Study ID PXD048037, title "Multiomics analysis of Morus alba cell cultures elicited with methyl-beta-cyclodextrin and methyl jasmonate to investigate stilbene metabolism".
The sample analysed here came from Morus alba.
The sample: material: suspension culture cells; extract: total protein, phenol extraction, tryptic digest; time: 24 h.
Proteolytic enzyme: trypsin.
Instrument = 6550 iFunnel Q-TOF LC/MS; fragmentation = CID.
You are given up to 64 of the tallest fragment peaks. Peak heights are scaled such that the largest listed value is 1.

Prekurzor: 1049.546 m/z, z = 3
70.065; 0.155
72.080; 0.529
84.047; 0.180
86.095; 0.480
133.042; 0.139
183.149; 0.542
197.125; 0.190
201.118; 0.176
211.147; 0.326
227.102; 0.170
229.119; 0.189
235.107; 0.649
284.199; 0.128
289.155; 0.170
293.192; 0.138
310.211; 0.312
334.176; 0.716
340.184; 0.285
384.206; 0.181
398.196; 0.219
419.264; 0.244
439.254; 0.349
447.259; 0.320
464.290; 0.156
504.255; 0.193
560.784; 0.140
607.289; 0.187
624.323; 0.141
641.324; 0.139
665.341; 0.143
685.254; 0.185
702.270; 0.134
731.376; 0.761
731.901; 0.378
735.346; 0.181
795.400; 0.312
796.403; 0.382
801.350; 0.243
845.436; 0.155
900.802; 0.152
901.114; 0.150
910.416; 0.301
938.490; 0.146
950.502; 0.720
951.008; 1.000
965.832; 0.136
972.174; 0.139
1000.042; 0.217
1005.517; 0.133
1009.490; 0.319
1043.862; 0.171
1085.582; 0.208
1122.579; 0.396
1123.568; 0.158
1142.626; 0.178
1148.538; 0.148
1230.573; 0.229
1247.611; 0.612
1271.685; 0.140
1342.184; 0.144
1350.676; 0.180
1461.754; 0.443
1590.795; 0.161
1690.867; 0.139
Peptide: YAVIC[Carbamidomethyl]QENGLVPIVEPEILVDGPHDIEK (firm, 99%)
Chemical formula: C141H224N34O45S | Intensity explained: 65% | Source protein: Fructose-bisphosphate aldolase (L484_013807, W9R450) | Residues the ladder does not order: Y1-A2, E7-L10, P12-I13, P16-I18, G22-P23, H24-K28
Marked peaks: Imm-P = 70.065 | Imm-V = 72.080 | Imm-L/I = 86.095 | Imm-C(cam) = 133.042 | internal EP = 227.102 | internal VE = 229.119 | b2 = 235.107 | internal AVI = 284.199 | internal LVP = 310.211 | b3 = 334.176 | internal PEI = 340.184 | a4 = 419.264 | internal PIVE = 439.254 | b4 = 447.259 | b5 = 607.289 | y5 = 641.324 | y13²⁺ = 731.376 | b6 = 735.346 | y7 = 795.400 | y15²⁺ = 845.436 | y8 = 910.416 | y17²⁺ = 950.502 | y17²⁺ 13C = 951.008 | y18²⁺ = 1000.042 | y9 = 1009.490 | precursor-NH3³⁺ = 1043.862 | y10 = 1122.579 | b10 = 1148.538 | b11-NH3 = 1230.573 | b11 = 1247.611 | y24²⁺ = 1350.676 | y13 = 1461.754 | y14 = 1590.795